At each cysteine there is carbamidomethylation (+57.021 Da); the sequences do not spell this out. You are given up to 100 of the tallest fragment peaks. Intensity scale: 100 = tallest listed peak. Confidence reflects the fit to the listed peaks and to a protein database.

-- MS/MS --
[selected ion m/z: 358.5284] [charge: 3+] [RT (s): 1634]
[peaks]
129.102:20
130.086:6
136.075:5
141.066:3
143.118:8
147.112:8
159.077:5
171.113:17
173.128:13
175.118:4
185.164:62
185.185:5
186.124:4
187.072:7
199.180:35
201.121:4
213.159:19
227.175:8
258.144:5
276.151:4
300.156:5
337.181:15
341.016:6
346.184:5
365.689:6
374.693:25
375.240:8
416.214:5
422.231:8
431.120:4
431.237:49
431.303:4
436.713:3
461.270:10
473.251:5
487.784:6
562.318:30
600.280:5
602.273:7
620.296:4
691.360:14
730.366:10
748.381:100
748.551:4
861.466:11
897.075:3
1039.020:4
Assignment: ILAYTEGLHG, probability 30%; or something unlisted, probability 70%
Annotation:
| m/z | ion |
|---|---|
| 136.075 | Imm-Y |
| 199.180 | a2 |
| 227.175 | b2 |
| 461.270 | b4 |
| 562.318 | b5 |
| 691.360 | b6 |
| 730.366 | b7-18 |
| 748.381 | b7 |
| 861.466 | b8 |

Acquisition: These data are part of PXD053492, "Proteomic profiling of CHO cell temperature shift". The specimen is from Cricetulus griseus. Cells were lysed in RIPA buffer with sonication, then digested with trypsin by semi-automated SP3. Peptides were separated by nano C18 reversed-phase LC with a 150 min gradient and analysed by Orbitrap DDA (top 20 HCD) in positive mode. Peptides were produced with trypsin as the protease. Setup: Orbitrap Eclipse, HCD.